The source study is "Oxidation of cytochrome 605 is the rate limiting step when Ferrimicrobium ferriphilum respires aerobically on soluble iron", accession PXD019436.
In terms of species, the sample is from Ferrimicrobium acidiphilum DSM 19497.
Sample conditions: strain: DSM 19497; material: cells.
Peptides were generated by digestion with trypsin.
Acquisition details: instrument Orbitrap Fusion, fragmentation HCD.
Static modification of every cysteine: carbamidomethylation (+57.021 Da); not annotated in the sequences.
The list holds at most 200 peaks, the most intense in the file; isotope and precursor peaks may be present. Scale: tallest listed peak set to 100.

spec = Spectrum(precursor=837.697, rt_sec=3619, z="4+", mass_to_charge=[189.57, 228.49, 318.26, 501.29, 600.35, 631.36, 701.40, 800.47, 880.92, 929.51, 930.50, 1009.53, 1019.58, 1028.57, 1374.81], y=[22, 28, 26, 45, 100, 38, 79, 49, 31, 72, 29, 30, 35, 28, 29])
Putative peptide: LVPPIPLTLESALELITDDECVEVTPTQVR, 60%
Observed mass: 3346.759 Da
Peak assignments: 600.35 y5, 701.40 y6, 800.47 y7, 929.51 y8, 930.50 y8 iso1, 1028.57 y9